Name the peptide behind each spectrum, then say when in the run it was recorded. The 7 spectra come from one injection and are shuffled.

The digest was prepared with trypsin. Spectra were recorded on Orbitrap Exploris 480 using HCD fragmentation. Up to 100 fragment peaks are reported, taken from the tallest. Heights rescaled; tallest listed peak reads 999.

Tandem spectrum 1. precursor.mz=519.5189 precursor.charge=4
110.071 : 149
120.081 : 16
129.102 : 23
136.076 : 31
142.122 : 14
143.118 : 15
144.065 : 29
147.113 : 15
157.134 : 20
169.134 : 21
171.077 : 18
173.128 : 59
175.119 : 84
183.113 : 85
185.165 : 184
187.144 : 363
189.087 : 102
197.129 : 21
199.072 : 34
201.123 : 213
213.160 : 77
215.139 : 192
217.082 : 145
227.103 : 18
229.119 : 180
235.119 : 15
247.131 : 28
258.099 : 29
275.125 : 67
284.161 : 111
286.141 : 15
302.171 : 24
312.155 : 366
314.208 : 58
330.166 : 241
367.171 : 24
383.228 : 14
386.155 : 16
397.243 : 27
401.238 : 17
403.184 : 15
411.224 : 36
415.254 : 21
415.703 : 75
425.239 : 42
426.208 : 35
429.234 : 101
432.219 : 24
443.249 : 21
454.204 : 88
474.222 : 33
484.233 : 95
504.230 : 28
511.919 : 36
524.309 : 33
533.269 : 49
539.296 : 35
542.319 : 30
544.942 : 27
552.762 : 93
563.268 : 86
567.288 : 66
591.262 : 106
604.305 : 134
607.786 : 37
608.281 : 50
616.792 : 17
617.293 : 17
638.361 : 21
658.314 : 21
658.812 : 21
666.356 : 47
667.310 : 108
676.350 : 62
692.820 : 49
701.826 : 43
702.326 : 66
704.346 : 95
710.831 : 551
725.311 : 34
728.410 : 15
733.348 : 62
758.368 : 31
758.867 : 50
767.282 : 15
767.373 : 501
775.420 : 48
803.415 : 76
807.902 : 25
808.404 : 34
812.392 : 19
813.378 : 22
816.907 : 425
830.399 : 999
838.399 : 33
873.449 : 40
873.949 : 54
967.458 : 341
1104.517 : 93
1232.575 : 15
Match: IDTIVISTQHHPEATQER (99%)
Annotation:
m/z 110.071: imm. H
m/z 171.077: int. ST-H2O
m/z 175.119: y1
m/z 185.165: int. IV-CO
m/z 187.144: int. TI-CO
m/z 189.087: int. ST
m/z 197.129: int. TI-H2O
m/z 199.072: int. DT-H2O
m/z 201.123: a2
m/z 213.160: int. IV
m/z 215.139: int. TI
m/z 217.082: int. DT
m/z 227.103: int. PE
m/z 229.119: b2
m/z 235.119: int. HP
m/z 247.131: int. HH-CO
m/z 275.125: int. HH
m/z 302.171: a3
m/z 312.155: b3-H2O
m/z 314.208: int. TIV
m/z 330.166: b3
m/z 367.171: int. TQH
m/z 401.238: int. VIST
m/z 403.184: int. QHH
m/z 415.254: a4
m/z 415.703: y7^2
m/z 425.239: b4-H2O
m/z 429.234: int. DTIV
m/z 432.219: y3
m/z 443.249: b4
m/z 454.204: int. STQH
m/z 474.222: y12^3
m/z 484.233: y8^2
m/z 504.230: int. TQHH
m/z 511.919: y13^3
m/z 524.309: b5-H2O
m/z 533.269: y4
m/z 542.319: b5
m/z 544.942: y14^3
m/z 552.762: y9^2
m/z 604.305: y5
m/z 607.786: y10-H2O^2
m/z 608.281: y10-NH3^2
m/z 616.792: y10^2
m/z 617.293: y10^2 isotope
m/z 658.314: y11-H2O^2
m/z 658.812: y11-H2O^2 isotope
m/z 667.310: y11^2
m/z 701.826: y12-H2O^2
m/z 702.326: y12-H2O^2 isotope
m/z 710.831: y12^2
m/z 733.348: y6
m/z 758.368: y13-H2O^2
m/z 758.867: y13-NH3^2
m/z 767.373: y13^2
m/z 807.902: y14-H2O^2
m/z 808.404: y14-H2O^2 isotope
m/z 812.392: y7-H2O
m/z 813.378: y7-NH3
m/z 816.907: y14^2
m/z 830.399: y7
m/z 873.449: y15^2
m/z 873.949: y15^2 isotope
m/z 967.458: y8
m/z 1104.517: y9
m/z 1232.575: y10
tR = 47.0 min

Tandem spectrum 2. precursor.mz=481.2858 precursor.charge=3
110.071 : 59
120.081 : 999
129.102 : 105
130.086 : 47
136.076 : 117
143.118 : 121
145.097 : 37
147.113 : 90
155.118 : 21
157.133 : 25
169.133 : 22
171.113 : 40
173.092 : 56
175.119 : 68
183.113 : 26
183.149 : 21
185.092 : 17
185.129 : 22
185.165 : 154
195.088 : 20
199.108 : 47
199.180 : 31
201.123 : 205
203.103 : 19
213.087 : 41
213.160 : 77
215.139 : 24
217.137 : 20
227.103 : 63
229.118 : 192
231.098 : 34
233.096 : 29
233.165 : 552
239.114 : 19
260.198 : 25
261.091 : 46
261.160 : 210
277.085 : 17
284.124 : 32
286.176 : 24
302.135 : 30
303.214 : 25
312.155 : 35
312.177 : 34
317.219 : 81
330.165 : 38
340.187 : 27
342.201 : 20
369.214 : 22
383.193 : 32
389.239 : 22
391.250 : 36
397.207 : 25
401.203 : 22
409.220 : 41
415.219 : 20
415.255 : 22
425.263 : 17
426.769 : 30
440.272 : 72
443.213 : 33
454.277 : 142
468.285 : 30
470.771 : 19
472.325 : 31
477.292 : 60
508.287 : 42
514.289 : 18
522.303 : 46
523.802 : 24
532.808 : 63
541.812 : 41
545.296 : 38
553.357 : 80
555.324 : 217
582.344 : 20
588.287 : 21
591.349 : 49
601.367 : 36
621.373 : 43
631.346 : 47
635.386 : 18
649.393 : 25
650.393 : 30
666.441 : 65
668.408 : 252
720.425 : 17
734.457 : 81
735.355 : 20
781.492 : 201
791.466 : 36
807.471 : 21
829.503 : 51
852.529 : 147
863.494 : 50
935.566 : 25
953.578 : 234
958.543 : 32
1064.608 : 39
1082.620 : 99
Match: FLVETALLTHGLK (99%)
Annotation:
m/z 110.071: imm. H
m/z 120.081: imm. F
m/z 129.102: y1-H2O
m/z 130.086: y1-NH3
m/z 143.118: int. GL-CO
m/z 145.097: int. TA-CO
m/z 147.113: y1
m/z 157.133: int. AL-CO
m/z 171.113: int. GL
m/z 173.092: int. TA
m/z 185.129: int. AL
m/z 195.088: int. HG
m/z 201.123: int. VE-CO
m/z 203.103: int. ET-CO
m/z 213.087: int. ET-H2O
m/z 215.139: int. LT
m/z 229.118: int. VE
m/z 231.098: int. ET
m/z 233.165: a2
m/z 239.114: int. TH
m/z 260.198: y2
m/z 261.160: b2
m/z 284.124: int. ETA-H2O
m/z 286.176: int. TAL
m/z 302.135: int. ETA
m/z 312.155: int. VET-H2O
m/z 317.219: y3
m/z 330.165: int. VET
m/z 342.201: int. LVE
m/z 391.250: y7^2
m/z 401.203: int. VETA
m/z 409.220: int. LTHG
m/z 415.219: int. ETAL
m/z 426.769: y8^2
m/z 454.277: y4
m/z 468.285: y9-H2O^2
m/z 477.292: y9^2
m/z 532.808: y10-H2O^2
m/z 541.812: y10^2
m/z 555.324: y5
m/z 582.344: y11-H2O^2
m/z 591.349: y11^2
m/z 650.393: y6-H2O
m/z 668.408: y6
m/z 781.492: y7
m/z 852.529: y8
m/z 935.566: y9-H2O
m/z 953.578: y9
m/z 1064.608: y10-H2O
m/z 1082.620: y10
Likely co-fragmented peptide: IVDDM(+15.99)ELMEYLIHRK [z=4] - b2 213.160, y2 303.214, y3 440.272, b4 443.213, y4 553.357, y5 666.441, y6 829.503, y7 958.543
tR = 65.0 min

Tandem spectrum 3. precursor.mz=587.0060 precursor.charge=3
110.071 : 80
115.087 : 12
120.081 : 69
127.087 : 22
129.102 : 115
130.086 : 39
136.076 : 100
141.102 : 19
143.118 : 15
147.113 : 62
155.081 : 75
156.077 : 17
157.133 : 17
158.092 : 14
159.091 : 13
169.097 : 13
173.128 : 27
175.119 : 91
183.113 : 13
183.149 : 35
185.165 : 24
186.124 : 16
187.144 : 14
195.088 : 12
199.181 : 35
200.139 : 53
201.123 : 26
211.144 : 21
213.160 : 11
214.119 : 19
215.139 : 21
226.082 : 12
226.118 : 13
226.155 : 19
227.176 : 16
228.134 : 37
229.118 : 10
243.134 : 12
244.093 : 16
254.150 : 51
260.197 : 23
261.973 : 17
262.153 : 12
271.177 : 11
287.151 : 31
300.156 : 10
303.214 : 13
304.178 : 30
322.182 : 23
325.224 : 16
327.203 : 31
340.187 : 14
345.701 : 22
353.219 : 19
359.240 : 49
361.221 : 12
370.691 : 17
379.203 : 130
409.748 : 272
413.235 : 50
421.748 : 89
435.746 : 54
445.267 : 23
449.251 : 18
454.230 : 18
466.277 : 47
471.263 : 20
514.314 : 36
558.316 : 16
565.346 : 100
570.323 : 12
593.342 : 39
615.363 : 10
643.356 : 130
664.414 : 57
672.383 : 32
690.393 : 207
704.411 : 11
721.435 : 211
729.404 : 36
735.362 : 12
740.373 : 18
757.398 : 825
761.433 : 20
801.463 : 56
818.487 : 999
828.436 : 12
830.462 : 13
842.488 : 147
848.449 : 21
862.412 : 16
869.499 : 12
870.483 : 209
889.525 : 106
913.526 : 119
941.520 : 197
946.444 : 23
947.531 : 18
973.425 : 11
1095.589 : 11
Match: FRPIENIAPGVVYRK (99%)
Annotation:
m/z 120.081: imm. F
m/z 127.087: int. PG-CO
m/z 129.102: y1-H2O
m/z 130.086: y1-NH3
m/z 136.076: imm. Y
m/z 141.102: int. AP-CO
m/z 147.113: y1
m/z 155.081: int. PG
m/z 169.097: int. AP
m/z 183.149: int. PI-CO
m/z 200.139: int. NI-CO
m/z 211.144: int. PI
m/z 215.139: int. IE-CO
m/z 226.082: int. EN-H2O
m/z 226.118: int. APG
m/z 228.134: int. NI
m/z 243.134: int. IE
m/z 244.093: int. EN
m/z 254.150: int. PGV
m/z 287.151: b2-NH3
m/z 303.214: y2
m/z 304.178: b2
m/z 322.182: b5^2
m/z 340.187: int. PIE
m/z 353.219: int. PGVV
m/z 361.221: y6^2
m/z 370.691: b6-NH3^2
m/z 379.203: b6^2
m/z 409.748: y7^2
m/z 435.746: b7^2
m/z 445.267: y8^2
m/z 449.251: y3-NH3
m/z 454.230: int. PIEN
m/z 466.277: y3
m/z 471.263: b8^2
m/z 514.314: b4
m/z 565.346: y4
m/z 615.363: a5
m/z 643.356: b5
m/z 664.414: y5
m/z 672.383: int. PGVVYR
m/z 704.411: y6-NH3
m/z 721.435: y6
m/z 729.404: a6
m/z 740.373: b6-NH3
m/z 757.398: b6
m/z 801.463: y7-NH3
m/z 818.487: y7
m/z 842.488: a7
m/z 870.483: b7
m/z 889.525: y8
m/z 913.526: a8
m/z 941.520: b8
m/z 1095.589: b10
tR = 54.4 min

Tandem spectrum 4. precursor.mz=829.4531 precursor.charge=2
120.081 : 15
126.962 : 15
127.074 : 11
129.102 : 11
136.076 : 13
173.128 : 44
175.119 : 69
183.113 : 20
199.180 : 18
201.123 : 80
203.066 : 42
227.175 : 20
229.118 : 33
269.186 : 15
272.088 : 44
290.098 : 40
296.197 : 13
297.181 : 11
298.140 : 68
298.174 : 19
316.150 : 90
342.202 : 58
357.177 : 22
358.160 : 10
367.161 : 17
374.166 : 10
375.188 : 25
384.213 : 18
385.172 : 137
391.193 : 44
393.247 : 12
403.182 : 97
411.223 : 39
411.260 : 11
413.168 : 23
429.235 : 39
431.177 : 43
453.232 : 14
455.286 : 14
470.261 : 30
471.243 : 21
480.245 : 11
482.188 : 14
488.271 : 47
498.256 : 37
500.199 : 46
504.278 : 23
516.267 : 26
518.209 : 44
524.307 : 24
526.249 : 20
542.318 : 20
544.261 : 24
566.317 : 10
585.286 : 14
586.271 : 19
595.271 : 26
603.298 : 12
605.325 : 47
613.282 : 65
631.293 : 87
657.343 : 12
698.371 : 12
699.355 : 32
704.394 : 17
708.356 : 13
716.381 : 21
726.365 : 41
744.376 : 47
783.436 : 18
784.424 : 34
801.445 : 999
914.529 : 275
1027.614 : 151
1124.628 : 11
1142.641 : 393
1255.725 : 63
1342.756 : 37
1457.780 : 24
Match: LSDSIDLLPVTISER (99%)
Annotation:
m/z 173.128: a2
m/z 175.119: y1
m/z 183.113: b2-H2O
m/z 199.180: int. LL-CO
m/z 201.123: b2
m/z 203.066: int. SD
m/z 227.175: int. LL
m/z 229.118: int. ID
m/z 272.088: int. SDS-H2O
m/z 290.098: int. SDS
m/z 298.140: b3-H2O
m/z 298.174: int. PVT
m/z 316.150: b3
m/z 342.202: int. IDL
m/z 374.166: y3-NH3
m/z 375.188: a4
m/z 385.172: b4-H2O
m/z 391.193: y3
m/z 403.182: b4
m/z 411.260: int. LPVT
m/z 429.235: int. SIDL
m/z 431.177: int. DSID
m/z 455.286: int. IDLL
m/z 488.271: a5
m/z 498.256: b5-H2O
m/z 504.278: y4
m/z 516.267: b5
m/z 603.298: a6
m/z 605.325: y5
m/z 613.282: b6-H2O
m/z 631.293: b6
m/z 704.394: y6
m/z 716.381: a7
m/z 726.365: b7-H2O
m/z 744.376: b7
m/z 783.436: y7-H2O
m/z 784.424: y7-NH3
m/z 801.445: y7
m/z 914.529: y8
m/z 1027.614: y9
m/z 1124.628: y10-H2O
m/z 1142.641: y10
m/z 1255.725: y11
m/z 1342.756: y12
m/z 1457.780: y13
tR = 70.4 min

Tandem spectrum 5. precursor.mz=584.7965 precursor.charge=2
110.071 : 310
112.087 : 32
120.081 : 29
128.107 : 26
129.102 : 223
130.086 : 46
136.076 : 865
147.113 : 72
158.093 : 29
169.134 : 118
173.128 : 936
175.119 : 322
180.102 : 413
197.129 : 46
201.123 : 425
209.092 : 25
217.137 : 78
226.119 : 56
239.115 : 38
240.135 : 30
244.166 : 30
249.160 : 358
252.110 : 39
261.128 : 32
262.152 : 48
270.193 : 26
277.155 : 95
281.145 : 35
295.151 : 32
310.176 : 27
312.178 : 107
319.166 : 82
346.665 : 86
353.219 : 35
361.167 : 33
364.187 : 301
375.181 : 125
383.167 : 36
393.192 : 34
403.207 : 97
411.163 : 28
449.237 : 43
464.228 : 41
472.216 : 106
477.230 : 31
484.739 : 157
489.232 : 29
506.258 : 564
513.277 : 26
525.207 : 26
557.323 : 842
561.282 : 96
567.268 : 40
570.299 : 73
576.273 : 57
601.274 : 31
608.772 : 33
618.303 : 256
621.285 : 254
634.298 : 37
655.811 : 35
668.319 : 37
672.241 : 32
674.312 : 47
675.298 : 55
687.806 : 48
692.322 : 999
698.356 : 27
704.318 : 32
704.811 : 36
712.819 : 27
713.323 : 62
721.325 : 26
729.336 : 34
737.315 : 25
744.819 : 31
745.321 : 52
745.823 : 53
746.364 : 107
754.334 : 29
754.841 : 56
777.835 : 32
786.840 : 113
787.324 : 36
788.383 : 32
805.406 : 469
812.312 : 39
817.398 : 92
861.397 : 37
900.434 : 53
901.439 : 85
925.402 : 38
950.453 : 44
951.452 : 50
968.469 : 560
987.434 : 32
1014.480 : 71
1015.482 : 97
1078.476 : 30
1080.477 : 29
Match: SIYIADGHHR (99%)
Annotation:
m/z 110.071: imm. H
m/z 112.087: imm. R-NH3
m/z 136.076: imm. Y
m/z 158.093: y1-NH3
m/z 173.128: a2
m/z 175.119: y1
m/z 201.123: b2
m/z 249.160: int. IY-CO
m/z 277.155: int. IY
m/z 295.151: y2-NH3
m/z 312.178: y2
m/z 346.665: y6^2
m/z 364.187: b3
m/z 403.207: y7^2
m/z 449.237: y3
m/z 484.739: y8^2
m/z 489.232: y4-NH3
m/z 506.258: y4
m/z 621.285: y5
m/z 674.312: y6-H2O
m/z 675.298: y6-NH3
m/z 692.322: y6
m/z 788.383: y7-NH3
m/z 805.406: y7
m/z 950.453: y8-H2O
m/z 951.452: y8-NH3
m/z 968.469: y8
tR = 36.8 min

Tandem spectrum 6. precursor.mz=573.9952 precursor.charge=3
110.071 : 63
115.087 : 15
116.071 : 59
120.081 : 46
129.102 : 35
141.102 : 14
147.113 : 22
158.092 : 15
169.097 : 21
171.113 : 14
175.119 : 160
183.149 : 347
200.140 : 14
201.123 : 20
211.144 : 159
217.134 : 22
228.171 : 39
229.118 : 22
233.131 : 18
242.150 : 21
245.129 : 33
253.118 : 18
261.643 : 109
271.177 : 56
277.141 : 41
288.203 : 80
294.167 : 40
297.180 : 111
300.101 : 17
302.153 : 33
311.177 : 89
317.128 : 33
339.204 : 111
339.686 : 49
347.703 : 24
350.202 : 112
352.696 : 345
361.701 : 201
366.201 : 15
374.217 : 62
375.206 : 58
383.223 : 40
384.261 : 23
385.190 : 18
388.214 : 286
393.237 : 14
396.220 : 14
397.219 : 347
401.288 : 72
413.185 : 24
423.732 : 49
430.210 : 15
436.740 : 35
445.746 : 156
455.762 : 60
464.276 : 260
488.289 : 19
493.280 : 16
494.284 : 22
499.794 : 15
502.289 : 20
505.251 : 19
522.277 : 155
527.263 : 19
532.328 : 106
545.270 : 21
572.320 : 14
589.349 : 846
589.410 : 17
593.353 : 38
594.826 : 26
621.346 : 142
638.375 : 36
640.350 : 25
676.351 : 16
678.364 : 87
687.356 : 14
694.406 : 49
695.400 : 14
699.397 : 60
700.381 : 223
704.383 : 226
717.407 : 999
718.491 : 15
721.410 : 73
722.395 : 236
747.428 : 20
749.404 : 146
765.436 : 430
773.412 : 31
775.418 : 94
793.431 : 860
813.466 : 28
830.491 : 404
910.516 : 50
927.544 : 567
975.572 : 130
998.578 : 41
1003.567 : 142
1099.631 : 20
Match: HRVEVTAPLQGMILR (99%)
Annotation:
m/z 110.071: imm. H
m/z 141.102: int. AP-CO
m/z 158.092: y1-NH3
m/z 169.097: int. AP
m/z 175.119: y1
m/z 183.149: int. PL-CO
m/z 201.123: int. VT
m/z 211.144: int. PL
m/z 229.118: int. VE
m/z 242.150: int. LQ
m/z 245.129: int. MI
m/z 261.643: b4^2
m/z 271.177: y2-NH3
m/z 277.141: b2-NH3
m/z 288.203: y2
m/z 294.167: b2
m/z 302.153: int. GMI
m/z 311.177: b5^2
m/z 317.128: int. QGM
m/z 339.204: int. PLQ
m/z 352.696: b6-H2O^2
m/z 361.701: b6^2
m/z 384.261: y3-NH3
m/z 388.214: b7-H2O^2
m/z 393.237: b3
m/z 397.219: b7^2
m/z 401.288: y3
m/z 430.210: int. LQGM
m/z 436.740: b8-H2O^2
m/z 445.746: b8^2
m/z 455.762: y8-NH3^2
m/z 464.276: y8^2
m/z 493.280: b9-H2O^2
m/z 494.284: a4
m/z 499.794: y9^2
m/z 502.289: b9^2
m/z 505.251: b4-NH3
m/z 522.277: b4
m/z 527.263: int. PLQGM
m/z 532.328: y4
m/z 572.320: y5-NH3
m/z 589.349: y5
m/z 593.353: a5
m/z 594.826: b11^2
m/z 621.346: b5
m/z 640.350: int. PLQGMI
m/z 700.381: y6-NH3
m/z 704.383: b6-H2O
m/z 717.407: y6
m/z 722.395: b6
m/z 765.436: a7
m/z 775.418: b7-H2O
m/z 793.431: b7
m/z 813.466: y7-NH3
m/z 830.491: y7
m/z 910.516: y8-NH3
m/z 927.544: y8
m/z 975.572: a9
m/z 998.578: y9
m/z 1003.567: b9
m/z 1099.631: y10
tR = 58.4 min

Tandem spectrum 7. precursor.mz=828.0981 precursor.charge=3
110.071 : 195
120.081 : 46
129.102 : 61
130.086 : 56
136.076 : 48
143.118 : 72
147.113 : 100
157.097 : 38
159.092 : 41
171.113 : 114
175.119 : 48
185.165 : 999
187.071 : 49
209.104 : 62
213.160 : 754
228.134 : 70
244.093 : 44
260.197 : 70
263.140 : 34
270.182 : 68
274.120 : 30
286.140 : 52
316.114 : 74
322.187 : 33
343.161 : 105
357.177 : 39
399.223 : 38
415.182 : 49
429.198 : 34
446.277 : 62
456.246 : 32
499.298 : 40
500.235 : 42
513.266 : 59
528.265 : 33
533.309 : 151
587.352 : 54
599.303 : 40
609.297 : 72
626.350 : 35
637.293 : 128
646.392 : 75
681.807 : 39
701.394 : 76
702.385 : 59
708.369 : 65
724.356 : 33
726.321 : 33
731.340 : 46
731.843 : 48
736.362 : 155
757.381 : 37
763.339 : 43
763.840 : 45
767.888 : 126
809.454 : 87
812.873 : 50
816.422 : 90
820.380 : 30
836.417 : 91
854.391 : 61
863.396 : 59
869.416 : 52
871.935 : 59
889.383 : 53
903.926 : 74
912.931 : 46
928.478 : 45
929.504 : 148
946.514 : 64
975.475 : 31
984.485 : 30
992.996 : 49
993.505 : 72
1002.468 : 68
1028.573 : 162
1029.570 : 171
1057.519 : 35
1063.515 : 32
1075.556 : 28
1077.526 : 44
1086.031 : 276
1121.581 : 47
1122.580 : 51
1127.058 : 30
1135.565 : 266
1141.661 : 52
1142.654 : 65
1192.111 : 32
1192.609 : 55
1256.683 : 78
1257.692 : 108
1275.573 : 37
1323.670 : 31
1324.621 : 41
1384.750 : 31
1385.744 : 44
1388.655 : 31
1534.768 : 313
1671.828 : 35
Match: VLVGEEIAHPNTFEHYISWIK (99%)
Annotation:
m/z 110.071: imm. H
m/z 120.081: imm. F
m/z 129.102: y1-H2O
m/z 130.086: y1-NH3
m/z 136.076: imm. Y
m/z 147.113: y1
m/z 157.097: int. VG
m/z 159.092: imm. W
m/z 185.165: a2
m/z 187.071: int. GE
m/z 209.104: int. AH
m/z 213.160: b2
m/z 260.197: y2
m/z 274.120: int. SW
m/z 286.140: int. VGE
m/z 316.114: int. GEE
m/z 322.187: int. IAH
m/z 399.223: int. LVGE
m/z 415.182: int. VGEE
m/z 429.198: int. GEEI
m/z 446.277: y3
m/z 533.309: y4
m/z 646.392: y5
m/z 724.356: y18^3
m/z 726.321: int. PNTFEH
m/z 757.381: y19^3
m/z 767.888: y12^2
m/z 809.454: y6
m/z 836.417: y13^2
m/z 871.935: y14^2
m/z 928.478: y15^2
m/z 946.514: y7
m/z 984.485: y16-NH3^2
m/z 992.996: y16^2
m/z 993.505: y16^2 isotope
m/z 1057.519: y17^2
m/z 1075.556: y8
m/z 1077.526: y18-NH3^2
m/z 1086.031: y18^2
m/z 1127.058: y19-NH3^2
m/z 1135.565: y19^2
m/z 1192.111: y20^2
m/z 1192.609: y20^2 isotope
m/z 1323.670: y10
m/z 1534.768: y12
m/z 1671.828: y13
Likely co-fragmented peptide: AVVQDIVLDNGELLR [z=2] - b2 171.113, y1 175.119, b3 270.182, b5 513.266, y5 587.352, b6 626.350, y6 701.394, y7 816.422, y8 929.504, y9 1028.573, y10 1141.661, y11 1256.683, y12 1384.750
tR = 67.5 min